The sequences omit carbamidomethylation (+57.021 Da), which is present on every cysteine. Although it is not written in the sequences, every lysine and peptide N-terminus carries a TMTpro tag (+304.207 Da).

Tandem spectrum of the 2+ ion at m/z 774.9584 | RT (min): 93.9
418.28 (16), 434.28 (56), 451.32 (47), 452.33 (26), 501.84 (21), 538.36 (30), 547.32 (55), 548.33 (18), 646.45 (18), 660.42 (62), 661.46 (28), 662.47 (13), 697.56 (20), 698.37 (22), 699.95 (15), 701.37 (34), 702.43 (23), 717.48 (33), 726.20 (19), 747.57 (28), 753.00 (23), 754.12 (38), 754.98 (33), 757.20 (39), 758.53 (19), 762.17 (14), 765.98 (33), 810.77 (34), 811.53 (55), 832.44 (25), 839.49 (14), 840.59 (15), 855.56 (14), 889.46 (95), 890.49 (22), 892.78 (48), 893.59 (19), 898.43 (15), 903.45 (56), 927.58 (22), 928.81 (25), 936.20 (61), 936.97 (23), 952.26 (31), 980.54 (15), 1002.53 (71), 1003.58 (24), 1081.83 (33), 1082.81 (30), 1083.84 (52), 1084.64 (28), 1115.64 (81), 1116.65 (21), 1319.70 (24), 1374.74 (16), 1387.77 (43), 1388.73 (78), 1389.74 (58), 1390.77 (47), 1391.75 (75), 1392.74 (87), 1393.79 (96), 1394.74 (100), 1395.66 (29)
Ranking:
* ELLGWVSTLAR: 0.99
Monoisotopic mass: 1547.8996 Da; Precursor error: +1.7 ppm; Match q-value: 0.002; From protein: Microtubule-actin cross-linking factor 1, isoforms 1/2/3/4/5 (MACF1, Q9UPN3); Location: 1433-1443; Precursor neutral mass: 1547.902 Da
Assignments:
418.28 16 ?
434.28 56 b1+
451.32 47 ?
452.33 26 ?
501.84 21 y9++
538.36 30 ?
547.32 55 y5+ or b2+
548.33 18 ?
646.45 18 y6+
660.42 62 b3+
661.46 28 b3+ M+1
662.47 13 ?
697.56 20 ?
698.37 22 ?
699.95 15 ?
701.37 34 ?
702.43 23 ?
717.48 33 b4+
726.20 19 ?
747.57 28 ?
753.00 23 ?
754.12 38 ?
754.98 33 ?
757.20 39 ?
758.53 19 ?
762.17 14 ?
765.98 33 parent-H2O++
810.77 34 ?
811.53 55 ?
832.44 25 y7+
839.49 14 ?
840.59 15 ?
855.56 14 ?
889.46 95 y8+
890.49 22 y8+ M+1
892.78 48 ?
893.59 19 ?
898.43 15 ?
903.45 56 b5+
927.58 22 ?
928.81 25 ?
936.20 61 ?
936.97 23 ?
952.26 31 ?
980.54 15 ?
1002.53 71 y9+
1003.58 24 y9+ M+1
1081.83 33 ?
1082.81 30 ?
1083.84 52 ?
1084.64 28 ?
1115.64 81 y10+
1116.65 21 y10+ M+1
1319.70 24 ?
1374.74 16 b10+
1387.77 43 ?
1388.73 78 ?
1389.74 58 ?
1390.77 47 ?
1391.75 75 ?
1392.74 87 ?
1393.79 96 ?
1394.74 100 ?
1395.66 29 ?

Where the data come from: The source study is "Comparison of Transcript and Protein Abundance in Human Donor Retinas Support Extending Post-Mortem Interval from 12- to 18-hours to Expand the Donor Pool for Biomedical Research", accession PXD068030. The sample is from Homo sapiens. Experimental condition: material: retina (macular punch inferior to fovea); mixed in multiplex: post-mortem interval 12 h and 18 h, 7 donors; fraction: high pH fraction 35% acetonitrile. The digestion used trypsin. Spectra were acquired by CID fragmentation; the instrument was Orbitrap Eclipse. Fragment masses are of low resolution, good to about 0.5 m/z.